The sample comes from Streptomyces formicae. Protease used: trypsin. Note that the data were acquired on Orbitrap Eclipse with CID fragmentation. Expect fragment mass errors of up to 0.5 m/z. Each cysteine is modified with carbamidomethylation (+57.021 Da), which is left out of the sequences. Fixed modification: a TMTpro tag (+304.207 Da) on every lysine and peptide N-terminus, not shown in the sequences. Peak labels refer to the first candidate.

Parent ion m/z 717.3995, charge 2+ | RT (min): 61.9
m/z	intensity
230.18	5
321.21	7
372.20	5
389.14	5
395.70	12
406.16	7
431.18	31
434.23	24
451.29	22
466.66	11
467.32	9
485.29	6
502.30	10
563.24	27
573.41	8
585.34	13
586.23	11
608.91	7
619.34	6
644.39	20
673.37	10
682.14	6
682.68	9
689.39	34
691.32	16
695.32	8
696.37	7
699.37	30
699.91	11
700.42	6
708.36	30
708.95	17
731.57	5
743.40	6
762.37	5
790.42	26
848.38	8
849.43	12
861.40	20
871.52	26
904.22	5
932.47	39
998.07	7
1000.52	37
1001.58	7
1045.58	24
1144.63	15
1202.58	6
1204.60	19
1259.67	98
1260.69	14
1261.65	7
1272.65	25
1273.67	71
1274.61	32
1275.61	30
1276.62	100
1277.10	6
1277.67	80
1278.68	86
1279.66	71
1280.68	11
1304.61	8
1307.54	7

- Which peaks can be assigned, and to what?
  y3 389.14, y4 502.30, y5 573.41, y6 644.39, y7 743.40, y8 871.52, y9 1000.52, b1 434.23, b2 563.24, b3 691.32, b4 790.42, b5 861.40, b6 932.47, b7 1045.58, b8 1144.63, b9 1259.67, y4-NH3 485.29, b3-H2O 673.37, a1 406.16, a4 762.37, precursor-H2O²⁺ 708.36, y9 13C 1001.58, b9 13C 1260.69

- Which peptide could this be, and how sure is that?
  EEQVAALVDR [very strong, 99%]

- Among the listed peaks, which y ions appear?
  y3, y4, y5, y6, y7, y8 and y9.